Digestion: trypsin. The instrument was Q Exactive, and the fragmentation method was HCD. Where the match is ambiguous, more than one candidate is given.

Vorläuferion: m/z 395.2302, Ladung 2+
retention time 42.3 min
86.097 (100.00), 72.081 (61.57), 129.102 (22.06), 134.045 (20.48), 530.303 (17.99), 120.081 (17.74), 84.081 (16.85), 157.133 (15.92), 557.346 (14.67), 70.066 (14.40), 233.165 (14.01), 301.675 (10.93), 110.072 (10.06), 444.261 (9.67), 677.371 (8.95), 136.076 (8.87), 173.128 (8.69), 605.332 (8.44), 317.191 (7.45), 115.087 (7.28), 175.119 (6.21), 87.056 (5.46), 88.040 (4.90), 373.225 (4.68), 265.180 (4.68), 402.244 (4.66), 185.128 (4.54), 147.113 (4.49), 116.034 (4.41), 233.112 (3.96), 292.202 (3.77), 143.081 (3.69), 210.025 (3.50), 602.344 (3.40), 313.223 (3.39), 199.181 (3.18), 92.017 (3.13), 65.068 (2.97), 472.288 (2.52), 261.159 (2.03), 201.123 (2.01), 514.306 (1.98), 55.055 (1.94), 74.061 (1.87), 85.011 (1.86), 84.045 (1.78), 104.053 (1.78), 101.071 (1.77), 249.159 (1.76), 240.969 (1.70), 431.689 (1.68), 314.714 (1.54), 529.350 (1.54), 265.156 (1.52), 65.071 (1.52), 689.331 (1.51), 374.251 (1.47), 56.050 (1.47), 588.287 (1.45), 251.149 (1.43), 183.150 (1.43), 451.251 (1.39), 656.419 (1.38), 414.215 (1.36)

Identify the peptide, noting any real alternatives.
ALKMIVD (confidence 90%)

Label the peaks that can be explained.
imm(L/I) 86.097, imm(V) 72.081, y1 134.045, imm(K-NH3) 84.081, a2 157.133, b5 557.346, b4 444.261, y5 605.332, imm(D) 88.040, internal-LKM 373.225, b2 185.128, y1-H2O 116.034, y2 233.112, b3 313.223, imm(M) 104.053, a5 529.350, b6 656.419

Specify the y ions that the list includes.
y1, y2 and y5.

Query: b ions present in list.
b2, b3, b4, b5 and b6.

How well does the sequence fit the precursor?
Computed m/z 395.2306, giving -1.0 ppm error.

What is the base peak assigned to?
The ion imm(L/I) accounts for m/z 86.097: the immonium ion of leucine or isoleucine.